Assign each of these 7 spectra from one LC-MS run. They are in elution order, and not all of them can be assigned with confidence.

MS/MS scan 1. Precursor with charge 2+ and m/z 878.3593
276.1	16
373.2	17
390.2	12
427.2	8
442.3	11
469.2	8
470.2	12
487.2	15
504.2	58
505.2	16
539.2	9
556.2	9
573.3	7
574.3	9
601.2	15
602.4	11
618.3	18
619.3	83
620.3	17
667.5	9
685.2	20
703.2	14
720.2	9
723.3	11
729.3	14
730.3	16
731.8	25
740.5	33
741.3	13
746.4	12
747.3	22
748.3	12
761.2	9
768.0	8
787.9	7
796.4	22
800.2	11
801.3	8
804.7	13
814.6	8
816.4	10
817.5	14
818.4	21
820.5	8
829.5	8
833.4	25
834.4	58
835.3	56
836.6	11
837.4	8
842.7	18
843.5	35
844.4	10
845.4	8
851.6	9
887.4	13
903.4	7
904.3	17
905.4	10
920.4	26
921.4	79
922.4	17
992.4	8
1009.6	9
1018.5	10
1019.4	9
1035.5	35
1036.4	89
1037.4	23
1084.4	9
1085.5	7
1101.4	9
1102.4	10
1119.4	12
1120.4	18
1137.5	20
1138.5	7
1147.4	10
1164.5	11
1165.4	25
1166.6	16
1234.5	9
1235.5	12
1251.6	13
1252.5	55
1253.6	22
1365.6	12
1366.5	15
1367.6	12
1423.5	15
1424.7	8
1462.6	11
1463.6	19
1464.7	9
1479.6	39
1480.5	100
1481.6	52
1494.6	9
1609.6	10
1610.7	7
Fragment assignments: y5 = 619.3 | y6 +Q = 747.3 | y7 +S = 834.4 | y8 +S = 921.4 | y9 +D = 1036.4 | y10 +E = 1165.4 | y11 +S = 1252.5 | y13 +GN = 1423.5 | y14 +G = 1480.5 | b2 +FQ = 276.1 | b5 +GGN = 504.2 | b7 +SE = 720.2 | b11 = 1137.5 | b12 +N = 1251.6 | b14 +N(+0.98)Q = 1494.6 | b15 +D = 1609.6 | y5-H2O = 601.2 | y6-H2O = 729.3 | y6-NH3 = 730.3 | y7-H2O = 816.4 | y8-H2O = 903.4 | y11-NH3 = 1235.5 | y14-H2O = 1462.6 | b5-NH3 = 487.2 | b6-H2O = 573.3 | b6-NH3 = 574.3 | b7-NH3 = 703.2 | b8-NH3 = 818.4 | b10-NH3 = 992.4 | b11-H2O = 1119.4 | b11-NH3 = 1120.4 | b4-NH3 or y3-NH3 = 373.2 | y3 or b4 = 390.2 | b9-H2O or y8-NH3 = 904.3 | b12-NH3 or y11-H2O = 1234.5 | y12 or b13 = 1366.5 | y5 M+1 = 620.3 | y6 M+1 = 748.3 | y9 M+1 = 1037.4 | b11 M+1 = 1138.5 | y10 M+1 = 1166.6 | y11 M+1 = 1253.6 | y13 M+1 = 1424.7 | y14 M+1 = 1481.6 | b15 M+1 = 1610.7
Rank 1: FQGGNSEDSSQNN(+0.98)QDK (tentative) or FQGGNSEDSSQNNQ(+0.98)DK (tentative) or FQGGNSEDSSQN(+0.98)NQDK (doubtful)
The doubt is over which residue is modified.
Protein's organism: Mesomycoplasma hyopneumoniae | Precursor neutral mass: 1754.704 Da

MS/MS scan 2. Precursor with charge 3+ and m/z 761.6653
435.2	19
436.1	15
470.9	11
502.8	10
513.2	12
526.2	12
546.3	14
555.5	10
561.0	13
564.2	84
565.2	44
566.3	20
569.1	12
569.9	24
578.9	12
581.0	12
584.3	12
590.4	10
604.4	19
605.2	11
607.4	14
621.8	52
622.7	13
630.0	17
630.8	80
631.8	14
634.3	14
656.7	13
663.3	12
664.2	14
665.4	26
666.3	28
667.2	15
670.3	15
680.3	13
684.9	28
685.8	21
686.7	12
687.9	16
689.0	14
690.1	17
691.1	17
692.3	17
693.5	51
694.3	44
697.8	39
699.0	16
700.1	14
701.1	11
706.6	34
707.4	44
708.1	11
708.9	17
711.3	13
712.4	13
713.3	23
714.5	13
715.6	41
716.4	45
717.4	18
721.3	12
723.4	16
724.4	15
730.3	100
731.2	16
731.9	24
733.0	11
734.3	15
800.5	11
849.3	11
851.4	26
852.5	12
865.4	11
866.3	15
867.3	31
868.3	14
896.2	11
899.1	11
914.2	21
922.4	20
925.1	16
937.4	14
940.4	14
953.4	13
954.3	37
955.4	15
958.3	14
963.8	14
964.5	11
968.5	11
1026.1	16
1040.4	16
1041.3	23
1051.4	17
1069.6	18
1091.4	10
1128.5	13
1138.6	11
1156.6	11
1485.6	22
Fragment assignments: y4 = 435.2 | y6 +ND = 664.2 | y8 +N(+0.98)S = 866.3 | y9 +S = 953.4 | y10 +S = 1040.4 | y11(2+) +S = 564.2 | b6 = 670.3 | b9 +AQA = 940.4 | b9(2+) = 470.9 | b10 +E = 1069.6 | b11 +S = 1156.6 | b11(2+) = 578.9 | b17(2+) = 867.3 | b18(2+) +D = 925.1 | b19(2+) +S = 968.5 | b7-H2O = 723.4 | b9-H2O = 922.4
Rank 1: EVKPESAQAESSSSN(+0.98)SNDSNSK (leaning) or EVKPESAQAESSSSNSN(+0.98)DSNSK (doubtful)
The doubt is over which residue is modified.
Protein's organism: Mesomycoplasma hyopneumoniae | Precursor neutral mass: 2281.974 Da

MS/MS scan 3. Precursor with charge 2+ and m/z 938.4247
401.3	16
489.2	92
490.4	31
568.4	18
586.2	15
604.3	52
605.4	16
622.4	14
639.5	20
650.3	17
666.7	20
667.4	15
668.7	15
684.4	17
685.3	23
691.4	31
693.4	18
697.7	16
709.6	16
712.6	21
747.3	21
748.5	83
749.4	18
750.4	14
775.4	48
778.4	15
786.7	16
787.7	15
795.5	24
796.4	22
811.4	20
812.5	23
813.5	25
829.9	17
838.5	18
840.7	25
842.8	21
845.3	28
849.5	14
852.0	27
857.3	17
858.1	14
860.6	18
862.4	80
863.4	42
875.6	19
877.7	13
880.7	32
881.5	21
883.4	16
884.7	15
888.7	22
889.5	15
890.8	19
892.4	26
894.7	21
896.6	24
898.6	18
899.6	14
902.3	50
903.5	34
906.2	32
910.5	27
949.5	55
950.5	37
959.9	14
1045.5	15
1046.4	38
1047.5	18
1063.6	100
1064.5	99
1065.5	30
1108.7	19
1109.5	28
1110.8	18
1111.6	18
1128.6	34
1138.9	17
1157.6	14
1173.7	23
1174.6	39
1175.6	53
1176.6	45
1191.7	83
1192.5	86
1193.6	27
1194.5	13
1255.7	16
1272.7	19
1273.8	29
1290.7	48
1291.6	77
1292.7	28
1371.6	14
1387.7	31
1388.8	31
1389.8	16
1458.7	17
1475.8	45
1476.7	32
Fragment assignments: y4 = 489.2 | y5 +N(+0.98) = 604.3 | y6 +S = 691.4 | y7 +G = 748.5 | y8 +N = 862.4 | y9 +S = 949.5 | y10 +N = 1063.6 | y11 +Q = 1191.7 | y12 +V = 1290.7 | y14 +GQ = 1475.8 | y16(2+) +EN(+0.98) = 860.6 | b4 = 401.3 | b6 +GQ = 586.2 | b7 +V = 685.3 | b8 +Q = 813.5 | b11 +NSN = 1128.6 | b14 +GSN(+0.98) = 1387.7 | y10-H2O = 1045.5 | y14-NH3 = 1458.7 | b6-H2O = 568.4 | b7-H2O = 667.4 | b8-H2O = 795.5 | b9-NH3 = 910.5 | b13 or y12-H2O = 1272.7 | y4 M+1 = 490.4 | y5 M+1 = 605.4 | y7 M+1 = 749.4 | y8 M+1 = 863.4 | y9 M+1 = 950.5 | b14 M+1 = 1388.8 | y14 M+1 = 1476.7
Rank 1: VGEN(+0.98)GQVQNSNGSN(+0.98)SNLR (fairly confident) or VGEN(+0.98)GQVQNSNGSNSN(+0.98)LR (doubtful)
The doubt is over which residue is modified.
Mods: deamidation on N4 and deamidation on N14 | Protein's organism: Mesomycoplasma hyopneumoniae | Precursor neutral mass: 1874.835 Da

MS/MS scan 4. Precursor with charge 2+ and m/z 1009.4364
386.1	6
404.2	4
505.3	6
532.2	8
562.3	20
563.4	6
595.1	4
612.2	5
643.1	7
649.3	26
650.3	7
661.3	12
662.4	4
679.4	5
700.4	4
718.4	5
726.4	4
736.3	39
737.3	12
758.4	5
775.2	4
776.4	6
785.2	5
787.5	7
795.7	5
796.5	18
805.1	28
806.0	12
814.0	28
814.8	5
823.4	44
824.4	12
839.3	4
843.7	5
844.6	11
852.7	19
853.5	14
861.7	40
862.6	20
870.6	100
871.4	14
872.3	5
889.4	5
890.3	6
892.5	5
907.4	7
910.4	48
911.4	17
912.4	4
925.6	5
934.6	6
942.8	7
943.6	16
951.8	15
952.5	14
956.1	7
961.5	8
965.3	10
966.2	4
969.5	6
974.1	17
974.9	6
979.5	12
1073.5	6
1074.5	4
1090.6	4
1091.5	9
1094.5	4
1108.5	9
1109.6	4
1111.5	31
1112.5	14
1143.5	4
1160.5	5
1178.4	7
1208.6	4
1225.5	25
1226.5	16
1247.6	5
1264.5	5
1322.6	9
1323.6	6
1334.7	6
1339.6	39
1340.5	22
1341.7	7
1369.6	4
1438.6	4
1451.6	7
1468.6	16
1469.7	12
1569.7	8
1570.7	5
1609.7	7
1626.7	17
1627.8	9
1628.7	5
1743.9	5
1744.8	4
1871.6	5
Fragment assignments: y3 +EQK = 404.2 | y4 +T = 505.3 | y5 +G = 562.3 | y6 +S = 649.3 | y7 +S = 736.3 | y8 +S = 823.4 | y9 +S = 910.4 | y11 +NS = 1111.5 | y12 +N = 1225.5 | y13 +N = 1339.6 | y14 +E = 1468.6 | y15 +T = 1569.7 | y16 +G = 1626.7 | y16(2+) = 814.0 | y17(2+) +L = 870.6 | y18(2+) +Y = 951.8 | b6 = 679.4 | b8 +NN = 907.4 | b10 +NS = 1108.5 | b13 +SSS = 1369.6 | b18 = 1871.6 | y3-H2O = 386.1 | y9-H2O = 892.5 | y10-H2O = 979.5 | y11-NH3 = 1094.5 | y12-NH3 = 1208.6 | y13-NH3 = 1322.6 | y14-NH3 = 1451.6 | y16-NH3 = 1609.7 | b5-H2O = 532.2 | b6-H2O = 661.3 | b7-H2O = 775.2 | b8-H2O = 889.4 | b8-NH3 = 890.3 | b10-H2O = 1090.6 | b10-NH3 = 1091.5 | b11-NH3 = 1178.4 | b12-H2O = 1264.5 | b14-H2O = 1438.6 | y5 M+1 = 563.4 | y6 M+1 = 650.3 | y7 M+1 = 737.3 | y8 M+1 = 824.4 | y9 M+1 = 911.4 | b10 M+1 = 1109.6 | y11 M+1 = 1112.5 | y12 M+1 = 1226.5 | y13-NH3 M+1 = 1323.6 | y13 M+1 = 1340.5 | y14 M+1 = 1469.7 | y15 M+1 = 1570.7 | y16 M+1 = 1627.8
Rank 1: N(+0.98)YLGTENNNSSSSSGTEQK (fairly confident)
Mods: deamidation on N1 | Protein's organism: Mesomycoplasma hyopneumoniae | Precursor neutral mass: 2016.858 Da

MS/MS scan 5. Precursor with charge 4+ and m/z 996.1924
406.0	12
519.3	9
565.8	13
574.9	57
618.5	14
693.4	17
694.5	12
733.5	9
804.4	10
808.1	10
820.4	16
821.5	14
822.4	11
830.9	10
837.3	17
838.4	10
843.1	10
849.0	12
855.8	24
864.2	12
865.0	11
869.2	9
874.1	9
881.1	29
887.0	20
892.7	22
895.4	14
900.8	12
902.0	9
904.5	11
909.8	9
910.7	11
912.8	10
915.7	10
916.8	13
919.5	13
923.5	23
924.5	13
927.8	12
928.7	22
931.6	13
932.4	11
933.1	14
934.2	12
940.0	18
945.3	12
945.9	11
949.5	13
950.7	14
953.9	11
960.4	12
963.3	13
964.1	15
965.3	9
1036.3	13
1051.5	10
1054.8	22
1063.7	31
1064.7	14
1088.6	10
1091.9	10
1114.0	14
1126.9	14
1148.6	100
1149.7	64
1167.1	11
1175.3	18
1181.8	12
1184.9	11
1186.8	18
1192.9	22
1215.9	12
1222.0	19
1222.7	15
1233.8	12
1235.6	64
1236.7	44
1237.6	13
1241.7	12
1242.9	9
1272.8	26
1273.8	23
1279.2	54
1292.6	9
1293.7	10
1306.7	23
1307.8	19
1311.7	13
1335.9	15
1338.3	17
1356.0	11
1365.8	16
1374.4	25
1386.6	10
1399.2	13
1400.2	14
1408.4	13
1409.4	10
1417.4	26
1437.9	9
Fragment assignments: y7 = 693.4 | y9 +TE = 923.5 | y10 +Q = 1051.5 | y11 +P = 1148.6 | y11(2+) = 574.9 | y12 +S = 1235.6 | y13 +A = 1306.7 | y25(2+) = 1292.6 | y27(2+) +TS = 1386.6 | b9 = 949.5 | b13 = 1311.7 | b27(2+) = 1374.4 | y5 or b5 = 519.3 | b8-NH3 or y8-H2O = 804.4 | y21(2+) or b21-H2O(2+) = 1063.7 | y9 M+1 = 924.5 | y11 M+1 = 1149.7 | y12 M+1 = 1236.7 | y13 M+1 = 1307.8
Rank 1: TTTTNSNTQSSSTSTNNQSSN(+0.98)GSQQMASPQTESSLSTAK (tentative) or TTTTNSNTQSSSTSTN(+0.98)NQSSNGSQQMASPQTESSLSTAK (doubtful) or TTTTNSNTQSSSTSTNN(+0.98)QSSNGSQQMASPQTESSLSTAK (doubtful)
The doubt is over which residue is modified.
Precursor neutral mass: 3980.740 Da

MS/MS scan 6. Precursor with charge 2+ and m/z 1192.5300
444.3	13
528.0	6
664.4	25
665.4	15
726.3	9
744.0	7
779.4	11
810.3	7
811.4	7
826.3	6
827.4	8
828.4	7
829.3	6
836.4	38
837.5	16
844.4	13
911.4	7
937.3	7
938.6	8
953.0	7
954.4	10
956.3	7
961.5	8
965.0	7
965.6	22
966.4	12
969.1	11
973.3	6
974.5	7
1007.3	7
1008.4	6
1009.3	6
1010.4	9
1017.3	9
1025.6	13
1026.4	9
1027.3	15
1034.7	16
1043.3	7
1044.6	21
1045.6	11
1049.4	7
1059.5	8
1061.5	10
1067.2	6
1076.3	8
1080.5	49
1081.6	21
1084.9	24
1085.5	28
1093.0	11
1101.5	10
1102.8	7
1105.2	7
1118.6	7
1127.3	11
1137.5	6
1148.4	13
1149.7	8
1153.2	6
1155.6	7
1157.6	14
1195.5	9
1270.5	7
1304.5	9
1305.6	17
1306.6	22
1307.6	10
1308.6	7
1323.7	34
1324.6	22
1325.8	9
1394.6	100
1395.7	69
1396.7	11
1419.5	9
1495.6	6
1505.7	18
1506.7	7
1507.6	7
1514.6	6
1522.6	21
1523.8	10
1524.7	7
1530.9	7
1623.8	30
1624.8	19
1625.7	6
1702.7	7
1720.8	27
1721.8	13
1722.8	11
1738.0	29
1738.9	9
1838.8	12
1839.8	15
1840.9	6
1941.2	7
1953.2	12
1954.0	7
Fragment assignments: y4 = 444.3 | y6 +GY = 664.4 | y7 +D = 779.4 | y8 +G = 836.4 | y9 +E = 965.6 | y10 +D = 1080.5 | y11 +D = 1195.5 | y12 +Q = 1323.7 | y13 +A = 1394.6 | y14 +Q = 1522.6 | y15 +T = 1623.8 | y17 +TN(+0.98) = 1839.8 | y19(2+) +NN = 1034.7 | b10 = 1061.5 | b12 +QD = 1304.5 | b13 +D = 1419.5 | y12-H2O = 1305.6 | y12-NH3 = 1306.6 | y14-NH3 = 1505.7 | y17-H2O(2+) = 911.4 | y19-H2O(2+) = 1025.6 | b5-NH3 = 528.0 | b8-H2O = 844.4 | b9-NH3 = 973.3 | b10-H2O = 1043.3 | b16-H2O = 1702.7 | y16-H2O or b16 = 1720.8 | y8 M+1 = 837.5 | y9 M+1 = 966.4 | y10 M+1 = 1081.6 | y12-NH3 M+1 = 1307.6 | y12 M+1 = 1324.6 | y13 M+1 = 1395.7 | y14-NH3 M+1 = 1506.7 | y14 M+1 = 1523.8 | y15 M+1 = 1624.8 | y17 M+1 = 1840.9
Rank 1: NTTNNTN(+0.98)TQAQDDEGDGYLALK (tentative) or NTTNN(+0.98)TNTQAQDDEGDGYLALK (doubtful) or NTTN(+0.98)NTNTQAQDDEGDGYLALK (doubtful) or NTTNNTNTQ(+0.98)AQDDEGDGYLALK (doubtful)
The doubt is over which residue is modified.
Protein's organism: Mesomycoplasma hyopneumoniae | Precursor neutral mass: 2383.045 Da

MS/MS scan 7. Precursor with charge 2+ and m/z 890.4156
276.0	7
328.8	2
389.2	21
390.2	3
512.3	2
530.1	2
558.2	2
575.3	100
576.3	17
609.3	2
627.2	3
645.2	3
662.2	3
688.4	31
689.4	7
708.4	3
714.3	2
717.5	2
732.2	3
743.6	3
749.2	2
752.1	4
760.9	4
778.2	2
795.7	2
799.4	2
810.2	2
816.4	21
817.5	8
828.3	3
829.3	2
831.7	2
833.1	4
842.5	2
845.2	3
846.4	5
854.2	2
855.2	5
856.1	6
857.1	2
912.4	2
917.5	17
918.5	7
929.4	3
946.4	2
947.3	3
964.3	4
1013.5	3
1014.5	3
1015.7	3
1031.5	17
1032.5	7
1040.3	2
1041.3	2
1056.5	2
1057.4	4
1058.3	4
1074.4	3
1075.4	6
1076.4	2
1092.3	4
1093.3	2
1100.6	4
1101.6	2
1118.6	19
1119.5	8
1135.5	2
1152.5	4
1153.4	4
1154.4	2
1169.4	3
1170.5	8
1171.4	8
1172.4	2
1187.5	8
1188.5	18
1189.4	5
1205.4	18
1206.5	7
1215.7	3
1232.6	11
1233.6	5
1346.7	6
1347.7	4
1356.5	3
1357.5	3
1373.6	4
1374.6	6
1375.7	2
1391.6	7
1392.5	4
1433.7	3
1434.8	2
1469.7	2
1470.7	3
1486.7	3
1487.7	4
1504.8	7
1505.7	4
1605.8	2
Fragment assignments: y2 +TR = 276.0 | y3 +I = 389.2 | y4 +W = 575.3 | y5 +I = 688.4 | y6 +Q = 816.4 | y7 +T = 917.5 | y8 +N = 1031.5 | y9 +S = 1118.6 | y10 +N = 1232.6 | y11 +N = 1346.7 | y12 +S = 1433.7 | y12(2+) = 717.5 | y13(2+) +S = 760.9 | b7 = 662.2 | b10 +SNT = 964.3 | b11 +Q = 1092.3 | b12 +I = 1205.4 | b13 +W = 1391.6 | b14 +I = 1504.8 | b15 +T = 1605.8 | y8-H2O = 1013.5 | y8-NH3 = 1014.5 | y9-H2O = 1100.6 | y10-NH3 = 1215.7 | b6-H2O = 530.1 | b7-NH3 = 645.2 | b8-NH3 = 732.2 | b9-H2O = 845.2 | b10-NH3 = 947.3 | b11-H2O = 1074.4 | b11-NH3 = 1075.4 | b12-H2O = 1187.5 | b12-NH3 = 1188.5 | b13-H2O = 1373.6 | b13-NH3 = 1374.6 | b14-NH3 = 1487.7 | y3 M+1 = 390.2 | y4 M+1 = 576.3 | y5 M+1 = 689.4 | y6 M+1 = 817.5 | y7 M+1 = 918.5 | y8 M+1 = 1032.5 | b11-NH3 M+1 = 1076.4 | b11 M+1 = 1093.3 | y9 M+1 = 1119.5 | b12-NH3 M+1 = 1189.4 | b12 M+1 = 1206.5 | y10 M+1 = 1233.6 | y11 M+1 = 1347.7 | b13-NH3 M+1 = 1375.7 | b13 M+1 = 1392.5 | y12 M+1 = 1434.8 | b14 M+1 = 1505.7
Rank 1: N(+0.98)GSSSNNSNTQIWITR (confident)
Mods: deamidation on N1 | Protein's organism: Mesomycoplasma hyopneumoniae | Precursor neutral mass: 1778.817 Da

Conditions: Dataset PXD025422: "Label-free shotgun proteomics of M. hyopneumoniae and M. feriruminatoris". The study's record names Mesomycoplasma hyopneumoniae 232 and Mycoplasma feriruminatoris. The sample: strain: 232; material: cells; medium: Hayflick medium without glucose with 0.5% sodium pyruvate; time: 48 h growth. Digested with trypsin. Tandem mass spectra were obtained on LTQ Orbitrap Velos by means of CID fragmentation. Expect fragment mass errors of up to 0.5 m/z.